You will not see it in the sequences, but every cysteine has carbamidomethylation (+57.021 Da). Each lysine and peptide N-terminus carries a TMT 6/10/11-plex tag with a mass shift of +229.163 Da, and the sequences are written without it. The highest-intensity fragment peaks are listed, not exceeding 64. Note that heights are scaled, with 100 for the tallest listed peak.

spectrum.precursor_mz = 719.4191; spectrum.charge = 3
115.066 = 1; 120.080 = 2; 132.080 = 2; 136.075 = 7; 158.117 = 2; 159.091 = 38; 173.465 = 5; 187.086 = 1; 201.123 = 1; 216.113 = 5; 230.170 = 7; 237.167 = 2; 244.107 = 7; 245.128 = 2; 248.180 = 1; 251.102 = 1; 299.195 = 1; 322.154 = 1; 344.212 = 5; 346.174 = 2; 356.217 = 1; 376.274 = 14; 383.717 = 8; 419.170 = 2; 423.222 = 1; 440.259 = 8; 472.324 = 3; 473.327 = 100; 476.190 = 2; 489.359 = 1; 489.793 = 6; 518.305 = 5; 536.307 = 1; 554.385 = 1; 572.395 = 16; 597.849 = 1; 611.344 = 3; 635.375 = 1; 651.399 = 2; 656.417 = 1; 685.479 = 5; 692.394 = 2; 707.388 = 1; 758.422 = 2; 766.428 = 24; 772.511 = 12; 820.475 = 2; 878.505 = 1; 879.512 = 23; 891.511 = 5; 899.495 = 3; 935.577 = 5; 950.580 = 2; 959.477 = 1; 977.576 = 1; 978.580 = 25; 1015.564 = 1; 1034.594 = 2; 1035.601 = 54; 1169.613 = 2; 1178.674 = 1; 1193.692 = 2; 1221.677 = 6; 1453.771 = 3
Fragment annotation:
376.274	y1
473.327	y2
237.167	y2^2
572.395	y3
685.479	y4
772.511	y5
935.577	y6
1178.674	y8
344.212	b1
651.399	b4
766.428	b5
879.512	b6
978.580	b7
1035.601	b8
1221.677	b9
554.385	y3-H2O
1453.771	b11-H2O
950.580	a7
1193.692	a9
201.123	int. SL
216.113	int. GW-CO
244.107	int. GW
251.102	int. YS
423.222	int. PPLD
536.307	int. PPLDL
635.375	int. PPLDLV
136.075	immonium Y
159.091	immonium W
230.170	cleaved tag
Assignment: NPPLDLVGWYSLVPK
ID confidence: secure
Not ruled out: none close
Modified residues: only the fixed ones
Formula: C98[13C]8H164N20[15N]2O25
Precursor error: -4.3 ppm
Share of listed intensity explained: 81%
Protein: COP9 signalosome complex subunit 6 (CTHT_0037820, G0S874)
Order not fixed by the main ion series: P2-L4

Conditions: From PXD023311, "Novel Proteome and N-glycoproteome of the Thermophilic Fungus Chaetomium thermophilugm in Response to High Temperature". Organism of origin: Thermochaetoides thermophila. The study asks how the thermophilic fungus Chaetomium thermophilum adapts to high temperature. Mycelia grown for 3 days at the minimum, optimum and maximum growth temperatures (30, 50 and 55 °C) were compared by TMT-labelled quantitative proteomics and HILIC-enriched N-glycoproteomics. Experimental condition: strain: CGMCC 3.17990; material: mycelium; medium: CCM medium; time: 3 days growth; temperature: 30, 50 and 55 °C mixed in one TMT set; fraction: 7. The proteins underwent trypsin digestion. Setup: Q Exactive Plus, HCD.